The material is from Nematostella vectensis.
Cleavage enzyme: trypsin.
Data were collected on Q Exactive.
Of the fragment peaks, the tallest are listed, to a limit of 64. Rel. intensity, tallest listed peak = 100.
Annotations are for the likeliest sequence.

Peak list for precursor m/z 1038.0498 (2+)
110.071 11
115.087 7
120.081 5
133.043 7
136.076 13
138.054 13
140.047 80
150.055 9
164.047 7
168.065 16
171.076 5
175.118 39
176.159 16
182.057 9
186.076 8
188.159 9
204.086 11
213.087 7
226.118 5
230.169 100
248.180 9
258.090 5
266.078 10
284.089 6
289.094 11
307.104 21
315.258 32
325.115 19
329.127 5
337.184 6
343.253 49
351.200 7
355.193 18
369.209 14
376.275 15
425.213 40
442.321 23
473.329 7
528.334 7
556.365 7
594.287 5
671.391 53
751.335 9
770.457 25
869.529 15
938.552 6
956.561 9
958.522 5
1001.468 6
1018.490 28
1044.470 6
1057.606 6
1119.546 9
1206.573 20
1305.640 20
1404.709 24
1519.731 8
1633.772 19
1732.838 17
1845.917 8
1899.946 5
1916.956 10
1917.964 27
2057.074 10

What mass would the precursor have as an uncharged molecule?
2074.085 Da, the result of (m/z minus 1.00728) times 2.

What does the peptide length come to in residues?
Residues: 18.

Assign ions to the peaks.
| m/z | ion |
|---|---|
| 175.12 | y1 +R |
| 425.21 | y3 +SY |
| 751.34 | y7 |
| 1018.49 | y10 +PGL |
| 1119.55 | y11 +T |
| 1206.57 | y12 +S |
| 1305.64 | y13 +V |
| 1404.71 | y14 +V |
| 1519.73 | y15 +D |
| 1633.77 | y16 +N |
| 1732.84 | y17 +V |
| 343.25 | b1 +[+229.1629]-I |
| 442.32 | b2 +V |
| 556.37 | b3 +N |
| 671.39 | b4 +D |
| 770.46 | b5 +V |
| 869.53 | b6 +V |
| 956.56 | b7 +S |
| 1057.61 | b8 +T |
| 1001.47 | y10-NH3 |
| 938.55 | b7-H2O |
| 315.26 | a1 |
| 213.09 | PD internal |
| 136.08 | imm. Y |
| 230.17 | whole tag |

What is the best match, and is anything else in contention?
[+229.1629]-IVNDVVSTPGLGGPDSYR
Conf.: firm